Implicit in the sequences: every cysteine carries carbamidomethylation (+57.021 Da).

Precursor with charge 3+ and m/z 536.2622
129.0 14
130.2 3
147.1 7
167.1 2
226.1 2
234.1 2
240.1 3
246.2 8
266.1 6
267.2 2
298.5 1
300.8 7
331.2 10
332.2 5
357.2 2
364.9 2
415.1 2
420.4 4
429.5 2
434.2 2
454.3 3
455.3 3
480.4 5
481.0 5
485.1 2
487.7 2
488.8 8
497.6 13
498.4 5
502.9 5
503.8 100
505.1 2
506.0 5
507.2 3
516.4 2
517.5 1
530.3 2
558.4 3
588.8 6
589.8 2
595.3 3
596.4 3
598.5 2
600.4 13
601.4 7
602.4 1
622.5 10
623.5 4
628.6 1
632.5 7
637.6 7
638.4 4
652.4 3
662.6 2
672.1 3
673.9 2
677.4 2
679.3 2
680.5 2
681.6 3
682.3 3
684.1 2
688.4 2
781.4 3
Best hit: S(+79.97)PVKEEEKPQEVK
Probability correct: 99%
Modifications: phosphorylation on S1; Elemental formula: C66H112N17O27P; Error: -0.2 ppm; Share of listed intensity explained: 51%; Bonds covered: 6 of 12; Taxon: Homo sapiens; Precursor neutral mass: 1605.765 Da; Order not fixed by the main ion series: S1-V3, E7-K8, P9-E11
Ions assigned: prec-H3PO4+++ = 503.8 | y1-H2O = 129.0 | y5 = 600.4 | y10++ = 622.5 | y2 = 246.2 | b11-H3PO4++ = 632.5 | y1 = 147.1 | b3-H3PO4 = 266.1 | y9++ = 558.4 | b7-H3PO4 = 781.4 | b6-H3PO4 = 652.4 | y7++ = 429.5

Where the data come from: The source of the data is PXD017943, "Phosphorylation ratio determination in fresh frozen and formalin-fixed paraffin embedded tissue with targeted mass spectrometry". The biological material was derived from Homo sapiens. Recorded for this sample: material: fresh frozen brain tissue; clinical group: normal brain. Acquisition instrument: Orbitrap Fusion Lumos. Low-resolution MS/MS; allow 0.5 m/z on fragment masses.